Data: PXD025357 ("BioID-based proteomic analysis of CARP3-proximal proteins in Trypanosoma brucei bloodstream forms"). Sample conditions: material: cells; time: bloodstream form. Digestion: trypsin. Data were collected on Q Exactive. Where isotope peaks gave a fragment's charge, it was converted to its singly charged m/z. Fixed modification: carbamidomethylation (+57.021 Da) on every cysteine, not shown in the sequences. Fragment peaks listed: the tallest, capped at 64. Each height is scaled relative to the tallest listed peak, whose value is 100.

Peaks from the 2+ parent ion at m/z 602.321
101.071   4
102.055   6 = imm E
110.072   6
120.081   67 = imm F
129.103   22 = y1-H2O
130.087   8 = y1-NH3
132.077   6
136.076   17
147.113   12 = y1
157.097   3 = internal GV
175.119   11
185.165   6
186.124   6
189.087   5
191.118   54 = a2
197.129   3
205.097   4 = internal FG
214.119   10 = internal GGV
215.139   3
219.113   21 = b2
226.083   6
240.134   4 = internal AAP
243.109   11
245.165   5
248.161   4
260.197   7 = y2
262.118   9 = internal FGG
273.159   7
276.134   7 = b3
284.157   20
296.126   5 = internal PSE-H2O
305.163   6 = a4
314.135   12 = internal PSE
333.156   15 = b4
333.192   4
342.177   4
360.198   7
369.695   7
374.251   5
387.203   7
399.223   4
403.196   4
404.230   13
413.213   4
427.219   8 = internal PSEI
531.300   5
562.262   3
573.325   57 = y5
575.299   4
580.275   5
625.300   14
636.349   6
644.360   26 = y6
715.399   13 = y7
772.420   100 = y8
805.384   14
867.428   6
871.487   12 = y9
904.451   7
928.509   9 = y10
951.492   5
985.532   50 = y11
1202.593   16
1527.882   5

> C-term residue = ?
Lysine, i.e. K.

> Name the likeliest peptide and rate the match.
AFGGVGAAPSEIK [99%]

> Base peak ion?
m/z 772.420 represents y8, namely the last 8 residues (GAAPSEIK), charge 1+.

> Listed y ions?
y1, y2, y5, y6, y7, y8, y9, y10 and y11.